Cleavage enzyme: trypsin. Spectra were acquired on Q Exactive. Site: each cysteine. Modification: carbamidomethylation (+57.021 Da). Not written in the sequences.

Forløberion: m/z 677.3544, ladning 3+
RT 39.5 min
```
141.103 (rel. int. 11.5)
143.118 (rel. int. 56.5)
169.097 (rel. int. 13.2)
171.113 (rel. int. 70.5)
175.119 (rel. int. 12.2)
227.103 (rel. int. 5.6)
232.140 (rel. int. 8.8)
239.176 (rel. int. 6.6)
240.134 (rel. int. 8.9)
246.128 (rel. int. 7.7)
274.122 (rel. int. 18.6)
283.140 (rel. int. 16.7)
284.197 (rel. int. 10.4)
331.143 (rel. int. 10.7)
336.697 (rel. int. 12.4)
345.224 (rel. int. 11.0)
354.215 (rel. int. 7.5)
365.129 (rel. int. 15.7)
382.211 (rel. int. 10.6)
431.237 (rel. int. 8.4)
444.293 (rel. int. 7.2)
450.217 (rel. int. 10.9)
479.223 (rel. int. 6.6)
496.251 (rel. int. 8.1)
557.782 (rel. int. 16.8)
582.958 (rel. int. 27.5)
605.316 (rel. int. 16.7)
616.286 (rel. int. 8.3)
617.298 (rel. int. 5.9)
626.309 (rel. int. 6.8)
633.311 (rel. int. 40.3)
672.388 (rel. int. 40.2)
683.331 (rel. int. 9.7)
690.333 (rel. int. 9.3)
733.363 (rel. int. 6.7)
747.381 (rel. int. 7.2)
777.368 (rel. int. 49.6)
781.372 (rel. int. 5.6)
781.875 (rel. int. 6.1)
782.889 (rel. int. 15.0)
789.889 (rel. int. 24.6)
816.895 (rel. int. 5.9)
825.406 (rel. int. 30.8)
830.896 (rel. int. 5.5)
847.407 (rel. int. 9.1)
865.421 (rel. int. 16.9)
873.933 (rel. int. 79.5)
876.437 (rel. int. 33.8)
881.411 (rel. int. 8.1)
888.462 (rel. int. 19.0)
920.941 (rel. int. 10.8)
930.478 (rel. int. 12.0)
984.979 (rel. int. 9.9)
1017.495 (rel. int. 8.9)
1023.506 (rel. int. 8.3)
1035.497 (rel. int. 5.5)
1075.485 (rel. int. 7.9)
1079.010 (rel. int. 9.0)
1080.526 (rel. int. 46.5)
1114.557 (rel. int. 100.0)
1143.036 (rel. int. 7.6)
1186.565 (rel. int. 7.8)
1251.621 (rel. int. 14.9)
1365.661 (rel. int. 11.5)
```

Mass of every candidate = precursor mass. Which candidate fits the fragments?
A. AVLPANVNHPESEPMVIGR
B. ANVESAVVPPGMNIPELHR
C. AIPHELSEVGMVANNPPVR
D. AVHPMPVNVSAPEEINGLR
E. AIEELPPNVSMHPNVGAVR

Answer: A
Tally of matched b and y ions: 20 for A, 1 for B, 2 for C, 5 for D and 2 for E.

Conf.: 0.99
Fragment assignments:
141.103 → internal PA-CO
143.118 → a2
169.097 → internal PA
171.113 → b2
175.119 → y1
227.103 → internal PE
232.140 → y2
283.140 → internal PAN
284.197 → b3
336.697 → y6++
345.224 → y3
382.211 → internal PANV
444.293 → y4
496.251 → internal PANVN
557.782 → y10++
582.958 → y16+++
626.309 → y11++
633.311 → internal PANVNH
672.388 → y6
683.331 → y12++
781.372 → y14-NH3++
781.875 → y14-NH3++ isotope
789.889 → y14++
816.895 → y15-NH3++
825.406 → y15++
865.421 → y16-NH3++
873.933 → y16++
888.462 → y8
930.478 → y17++
1017.495 → y9
1114.557 → y10
1251.621 → y11
1365.661 → y12